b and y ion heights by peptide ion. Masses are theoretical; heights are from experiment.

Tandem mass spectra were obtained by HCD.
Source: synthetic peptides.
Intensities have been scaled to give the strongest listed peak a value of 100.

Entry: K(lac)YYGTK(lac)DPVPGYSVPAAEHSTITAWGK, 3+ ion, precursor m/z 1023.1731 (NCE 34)
(147.113, 19) <y1>
(204.134, 22) <y2>
(364.187, 43) <b2>
(390.214, 21) <y3>
(461.251, 10) <y4>
(527.250, 37) <b3>
(562.298, 13) <y5>
(675.382, 5) <y6>
(684.849, 19) <y13 2+>
(776.430, 6) <y7>
(863.462, 20) <y8>
(936.468, 23) <y18 2+>
(1000.462, 9) <b7>
(1000.521, 13) <y9>
(1129.564, 9) <y10>
(1196.583, 11) <b9>
(1200.601, 5) <y11>
(1271.638, 8) <y12>
(1350.658, 10) <b11>
(1368.691, 100) <y13>
(1467.759, 7) <y14>
(1774.876, 5) <y17>
(1871.929, 17) <y18>

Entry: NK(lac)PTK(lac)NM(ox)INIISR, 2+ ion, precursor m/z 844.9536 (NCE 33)
(175.119, 51) <y1>
(262.151, 16) <y2>
(315.166, 100) <b2>
(375.235, 23) <y3>
(488.319, 15) <y4>
(588.824, 15) <y9 2+>
(687.874, 64) <y11 2+>
(715.446, 18) <y6>
(974.461, 17) <b7>
(976.524, 41) <y8>
(1176.641, 16) <y9>
(1277.688, 16) <y10>
(1374.741, 100) <y11>

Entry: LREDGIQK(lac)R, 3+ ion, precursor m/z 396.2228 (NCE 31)
(175.119, 23) <y1>
(188.121, 2) <y2 2+>
(200.121, 1) <b3 2+>
(252.150, 5) <y3 2+>
(257.635, 1) <b4 2+>
(270.192, 4) <b2>
(286.145, 3) <b5 2+>
(308.692, 2) <y4 2+>
(375.235, 27) <y2>
(399.235, 1) <b3>
(503.294, 100) <y3>
(514.262, 10) <b4>
(537.289, 2) <y8 2+>
(571.283, 89) <b5>
(616.378, 1) <y4>
(673.399, 1) <y5>
(684.367, 14) <b6>
(812.426, 1) <b7>

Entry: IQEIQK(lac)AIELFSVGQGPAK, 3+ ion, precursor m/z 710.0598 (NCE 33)
(147.113, 16) <y1>
(218.150, 5) <y2>
(242.150, 30) <b2>
(315.203, 23) <y3>
(371.193, 32) <b3>
(372.224, 54) <y4>
(406.729, 55) <b6 2+>
(442.248, 11) <b7 2+>
(484.277, 14) <b4>
(498.790, 6) <b8 2+>
(500.283, 11) <y5>
(557.304, 89) <y6>
(563.311, 4) <b9 2+>
(612.335, 19) <b5>
(623.346, 3) <y12 2+>
(656.373, 39) <y7>
(743.405, 100) <y8>
(812.451, 23) <b6>
(883.488, 52) <b7>
(890.473, 85) <y9>
(996.572, 16) <b8>
(1003.557, 30) <y10>
(1125.615, 24) <b9>
(1132.600, 34) <y11>
(1245.684, 13) <y12>
(1316.721, 4) <y13>

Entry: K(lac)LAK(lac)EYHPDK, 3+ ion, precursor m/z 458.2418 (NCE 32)
(147.113, 49) <y1>
(193.126, 1) <b3 2+>
(248.629, 1) <y4 2+>
(262.140, 14) <y2>
(293.184, 2) <b4 2+>
(314.207, 21) <b2>
(330.161, 15) <y5 2+>
(357.705, 3) <b5 2+>
(359.193, 100) <y3>
(385.245, 20) <b3>
(394.682, 1) <y6 2+>
(494.740, 40) <y7 2+>
(496.251, 24) <y4>
(507.766, 2) <b7 2+>
(530.259, 78) <y8 2+>
(556.293, 3) <b8 2+>
(585.361, 7) <b4>
(586.801, 26) <y9 2+>
(613.806, 3) <b9 2+>
(659.315, 14) <y5>
(714.403, 11) <b5>
(788.357, 49) <y6>
(877.467, 3) <b6>
(988.473, 19) <y7>
(1059.510, 5) <y8>

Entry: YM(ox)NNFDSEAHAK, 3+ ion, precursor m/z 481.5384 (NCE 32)
(147.113, 100) <y1>
(213.627, 1) <y4 2+>
(218.150, 11) <y2>
(311.106, 11) <b2>
(321.664, 6) <y6 2+>
(355.209, 7) <y3>
(425.149, 4) <b3>
(426.246, 18) <y4>
(539.192, 25) <b4>
(555.289, 8) <y5>
(640.272, 1) <y11 2+>
(642.321, 23) <y6>
(757.348, 15) <y7>
(801.287, 1) <b6>
(888.319, 1) <b7>

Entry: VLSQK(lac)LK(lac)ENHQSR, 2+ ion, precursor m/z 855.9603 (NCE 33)
(175.119, 35) <y1>
(213.160, 40) <b2>
(300.192, 16) <b3>
(390.210, 30) <y3>
(641.311, 32) <y5>
(749.884, 40) <y11 2+>
(770.354, 65) <y6>
(806.426, 20) <y12 2+>
(970.470, 81) <y7>
(1083.554, 100) <y8>
(1283.670, 58) <y9>
(1498.761, 31) <y11>

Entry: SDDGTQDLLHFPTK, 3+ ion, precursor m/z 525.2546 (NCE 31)
(147.113, 43) <y1>
(203.066, 100) <b2>
(248.160, 10) <y2>
(315.174, 9) <y5 2+>
(318.093, 13) <b3>
(345.213, 74) <y3>
(371.716, 13) <y6 2+>
(375.115, 1) <b4>
(428.258, 1) <y7 2+>
(485.771, 7) <y8 2+>
(492.282, 41) <y4>
(549.801, 10) <y9 2+>
(600.325, 14) <y10 2+>
(604.221, 2) <b6>
(615.275, 7) <b11 2+>
(628.835, 34) <y11 2+>
(629.341, 38) <y5>
(663.802, 1) <b12 2+>
(686.349, 55) <y12 2+>
(719.248, 4) <b7>
(742.425, 15) <y6>
(743.862, 20) <y13 2+>
(832.332, 1) <b8>
(855.509, 12) <y7>
(970.536, 21) <y8>
(1098.594, 5) <y9>

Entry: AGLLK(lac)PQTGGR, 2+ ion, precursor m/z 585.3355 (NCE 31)
(129.066, 2) <b2>
(175.119, 18) <y1>
(232.140, 2) <y2>
(242.150, 25) <b3>
(289.162, 3) <y3>
(308.164, 5) <y6 2+>
(355.234, 10) <b4>
(390.210, 3) <y4>
(408.222, 9) <y7 2+>
(464.764, 3) <y8 2+>
(518.268, 3) <y5>
(521.306, 1) <y9 2+>
(555.350, 4) <b5>
(615.321, 100) <y6>
(652.403, 1) <b6>
(815.437, 23) <y7>
(928.521, 9) <y8>
(995.552, 1) <b10>